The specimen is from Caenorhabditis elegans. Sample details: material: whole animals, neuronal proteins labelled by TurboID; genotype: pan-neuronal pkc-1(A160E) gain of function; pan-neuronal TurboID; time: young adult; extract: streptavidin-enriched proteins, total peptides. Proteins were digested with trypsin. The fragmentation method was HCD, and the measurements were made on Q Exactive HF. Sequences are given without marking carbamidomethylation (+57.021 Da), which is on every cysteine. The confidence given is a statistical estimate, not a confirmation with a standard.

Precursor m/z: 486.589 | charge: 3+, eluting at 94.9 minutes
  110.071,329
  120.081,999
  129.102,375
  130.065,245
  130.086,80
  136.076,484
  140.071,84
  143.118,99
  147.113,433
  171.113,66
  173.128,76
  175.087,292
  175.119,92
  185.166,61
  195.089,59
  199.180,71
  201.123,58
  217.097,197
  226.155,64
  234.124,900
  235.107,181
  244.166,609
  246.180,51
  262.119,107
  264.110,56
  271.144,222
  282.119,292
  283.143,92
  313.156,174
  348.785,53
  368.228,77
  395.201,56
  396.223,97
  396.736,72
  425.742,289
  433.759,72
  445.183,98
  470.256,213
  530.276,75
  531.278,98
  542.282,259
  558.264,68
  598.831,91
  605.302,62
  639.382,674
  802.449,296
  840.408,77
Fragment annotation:
147.113 y1
244.166 y2
639.382 y6
802.449 y7
470.256 y8^2
542.282 y10^2
598.831 y11^2
262.119 b2
129.102 y1-18
130.086 y1-17
226.155 y2-18
234.124 a2
173.128 internal-LS-28
195.089 internal-GH
201.123 internal-LS
264.110 internal-SGH-18
282.119 internal-SGH
283.143 internal-PAN
395.201 internal-LSGH
396.223 internal-PANL
445.183 internal-SGHY
110.071 imm(H)
120.081 imm(F)
136.076 imm(Y)
Rank 1: NFLSGHYPANLPK
P(correct): 99%
Other candidates: n/a
Modified residues: none
Chemical formula: C68H100N18O18
Monoisotopic mass: 1456.7463 Da
Intensity explained: 71%
Bonds covered: 7 of 12
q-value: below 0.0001
Neutral mass: 1456.745 Da
Residues the ladder does not order: N1-F2, S4-G5, P8-L11